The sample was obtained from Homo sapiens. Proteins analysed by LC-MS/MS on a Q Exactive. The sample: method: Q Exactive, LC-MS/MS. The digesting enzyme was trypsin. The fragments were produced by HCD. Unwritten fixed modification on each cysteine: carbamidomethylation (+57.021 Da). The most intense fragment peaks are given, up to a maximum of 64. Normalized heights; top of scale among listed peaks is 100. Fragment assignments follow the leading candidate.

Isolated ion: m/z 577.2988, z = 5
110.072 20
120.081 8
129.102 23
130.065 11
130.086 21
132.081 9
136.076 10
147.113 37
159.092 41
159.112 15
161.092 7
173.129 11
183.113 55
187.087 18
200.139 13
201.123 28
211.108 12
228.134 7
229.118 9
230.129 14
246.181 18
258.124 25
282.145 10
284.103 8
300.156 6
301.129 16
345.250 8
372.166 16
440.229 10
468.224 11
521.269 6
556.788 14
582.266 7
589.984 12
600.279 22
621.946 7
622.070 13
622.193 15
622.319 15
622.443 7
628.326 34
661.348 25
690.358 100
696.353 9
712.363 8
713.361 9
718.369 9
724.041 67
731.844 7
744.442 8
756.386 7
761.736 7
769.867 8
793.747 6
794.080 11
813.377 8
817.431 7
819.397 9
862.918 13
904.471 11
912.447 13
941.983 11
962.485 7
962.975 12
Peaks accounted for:
ion	m/z
y1	147.113
y2	246.181
y3	345.250
y3++	173.129
y6	744.442
y7	904.471
y8++	521.269
y9++	556.788
y15+++	589.984
y16++	941.983
y16+++	628.326
y17+++	661.348
y18+++	690.358
y19+++	724.041
y20+++	761.736
b2	229.118
b3	300.156
b5	600.279
b6	713.361
y1-H2O	129.102
y1-NH3	130.086
b2-H2O	211.108
b3-H2O	282.145
b4-H2O	468.224
b5-H2O	582.266
a2	201.123
NL-CO internal	200.139
NL internal	228.134
AW-CO internal	230.129
AW internal	258.124
WN internal	301.129
AWN internal	372.166
imm. H	110.072
imm. Y	136.076
imm. W	159.092
Match: EVAWNLTSVDLVRASEAHCHYVVVK
Est. probability: 99%
Mods: only the fixed ones; Theoretical neutral mass: 2881.4545 Da; Precursor mass error: +1.1 ppm; Matched intensity: 68%; Bonds covered: 15 of 24; Organism: Homo sapiens; Measured neutral mass: 2881.458 Da; Order not fixed by the main ion series: E1-V2, W4-N5, L11-E16, H20-V22